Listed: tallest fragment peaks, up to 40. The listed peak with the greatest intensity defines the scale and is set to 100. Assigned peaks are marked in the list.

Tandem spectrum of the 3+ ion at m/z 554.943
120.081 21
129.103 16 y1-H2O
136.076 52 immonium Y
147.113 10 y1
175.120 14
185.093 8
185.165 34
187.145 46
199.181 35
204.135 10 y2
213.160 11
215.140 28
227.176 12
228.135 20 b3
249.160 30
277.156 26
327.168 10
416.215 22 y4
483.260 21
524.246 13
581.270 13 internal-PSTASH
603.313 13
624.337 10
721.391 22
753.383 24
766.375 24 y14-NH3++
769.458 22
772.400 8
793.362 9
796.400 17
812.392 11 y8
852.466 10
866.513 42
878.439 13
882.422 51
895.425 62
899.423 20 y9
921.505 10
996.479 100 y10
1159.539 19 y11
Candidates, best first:
  GGIYLYPSTASHPDGK, probability 99%
Mods: none
Theoretical neutral mass: 1661.8049 Da
Share of listed intensity explained: 34%
Cleavages seen: 8 of 15
Order not fixed by the main ion series: G1-I3, Y4-L5, T9-H12, P13-D14

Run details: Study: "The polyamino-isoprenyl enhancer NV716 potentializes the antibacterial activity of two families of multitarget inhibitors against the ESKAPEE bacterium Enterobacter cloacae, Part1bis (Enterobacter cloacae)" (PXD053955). Organism of origin: Enterobacter cloacae. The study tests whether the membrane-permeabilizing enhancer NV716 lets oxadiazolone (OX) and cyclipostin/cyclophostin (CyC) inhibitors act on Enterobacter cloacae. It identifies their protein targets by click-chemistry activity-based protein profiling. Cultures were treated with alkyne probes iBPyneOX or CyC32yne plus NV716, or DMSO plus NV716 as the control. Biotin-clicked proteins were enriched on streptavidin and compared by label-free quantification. Conditions of this sample: strain: ATCC 23355; material: cell lysate; extract: streptavidin enrichment of click-labelled proteins. Enzyme used for proteolysis: trypsin. The mass spectrometer used for acquisition was Q Exactive Plus. Processing: isotope clusters collapsed and converted to charge 1; other peaks left as measured.